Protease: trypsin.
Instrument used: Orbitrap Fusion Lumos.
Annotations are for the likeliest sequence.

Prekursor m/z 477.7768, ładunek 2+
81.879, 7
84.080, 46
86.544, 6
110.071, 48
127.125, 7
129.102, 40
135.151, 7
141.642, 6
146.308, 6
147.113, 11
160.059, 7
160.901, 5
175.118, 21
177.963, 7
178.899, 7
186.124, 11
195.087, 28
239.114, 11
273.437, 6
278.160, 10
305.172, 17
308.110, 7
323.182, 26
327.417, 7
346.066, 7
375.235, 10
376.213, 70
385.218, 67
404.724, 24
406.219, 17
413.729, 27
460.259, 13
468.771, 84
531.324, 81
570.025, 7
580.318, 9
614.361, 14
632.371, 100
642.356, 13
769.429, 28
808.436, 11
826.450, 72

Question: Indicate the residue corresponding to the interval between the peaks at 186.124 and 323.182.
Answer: The residue mass of histidine (H) is 137.059, which matches the gap of 137.058.

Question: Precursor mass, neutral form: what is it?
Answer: The expression (m/z − 1.00728) × 2 evaluates to 953.539 Da.

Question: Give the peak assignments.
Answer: 175.118 is y1, 375.235 is y3, 531.324 is y5, 632.371 is y6, 769.429 is y7, 385.218 is y7^2, 826.450 is y8, 413.729 is y8^2, 186.124 is b2, 323.182 is b3, 580.318 is b6, 614.361 is y6-H2O, 376.213 is y7-H2O^2, 808.436 is y8-H2O, 404.724 is y8-H2O^2, 305.172 is b3-H2O, 406.219 is b4-H2O, 468.771 is precursor-H2O^2, 195.087 is internal GH, 239.114 is internal HT, 84.080 is immonium K-NH3, 110.071 is immonium H

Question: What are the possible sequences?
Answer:
  KGHTGVISR (prob. 99%)